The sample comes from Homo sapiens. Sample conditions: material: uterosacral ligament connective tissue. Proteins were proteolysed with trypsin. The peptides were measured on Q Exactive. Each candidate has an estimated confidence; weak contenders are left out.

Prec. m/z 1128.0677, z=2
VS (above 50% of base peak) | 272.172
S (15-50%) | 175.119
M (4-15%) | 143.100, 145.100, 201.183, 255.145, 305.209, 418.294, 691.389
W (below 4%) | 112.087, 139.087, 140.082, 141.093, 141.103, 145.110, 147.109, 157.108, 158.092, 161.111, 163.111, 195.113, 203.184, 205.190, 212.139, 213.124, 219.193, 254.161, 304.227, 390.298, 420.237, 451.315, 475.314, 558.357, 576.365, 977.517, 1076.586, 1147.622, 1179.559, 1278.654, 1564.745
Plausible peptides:
1. (itraq8)-IGTDGTQVAMVQFTDDPR: 99%
Calculated mass: 2254.1207 Da; Error: +0.1 ppm; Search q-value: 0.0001; Source protein: Collagen alpha-1(XIV) chain (COL14A1, Q05707); Position in protein: 1065-1082; Residues whose order the peaks leave open: G5-Q7, V11-D16
Fragment matches:
mz,ion
112.09,imm R-NH3
157.11,y1-H2O
158.09,y1-NH3
175.12,y1
254.16,y2-H2O
255.15,y2-NH3
272.17,y2
305.21,whole tag
390.30,a1
418.29,b1
475.31,b2
558.36,b3-H2O
576.37,b3
691.39,b4
977.52,b7
1076.59,b8
1147.62,b9
1179.56,y10
1278.65,b10
1564.75,y14